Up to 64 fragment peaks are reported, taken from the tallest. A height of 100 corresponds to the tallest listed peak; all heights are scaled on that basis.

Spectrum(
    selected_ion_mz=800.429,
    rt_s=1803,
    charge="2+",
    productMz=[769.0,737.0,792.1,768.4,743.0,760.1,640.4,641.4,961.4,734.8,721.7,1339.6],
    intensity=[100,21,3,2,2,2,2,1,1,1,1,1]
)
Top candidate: [TMT6plex]-TM[Oxidation]ELAAQSM[Oxidation]K[TMT6plex] - 60%
Observed mass: 1598.843 Da
Fragment matches: none

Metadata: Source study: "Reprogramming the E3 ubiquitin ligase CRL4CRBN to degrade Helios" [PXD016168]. Species: Homo sapiens. Sample details: run type: fraction series; strain: Jurkat; material: cells; health: T-cell acute lymphoblastic leukemia cell line; time: 4 hours; tmt channels: vehicle (DMSO) x3, ALV1 1 µM, ALV2 1 µM; fraction: 17. The digest was prepared with trypsin. The measurements used Orbitrap Fusion Lumos as the mass spectrometer and CID for fragmentation. Fragment tolerance: 0.5 m/z.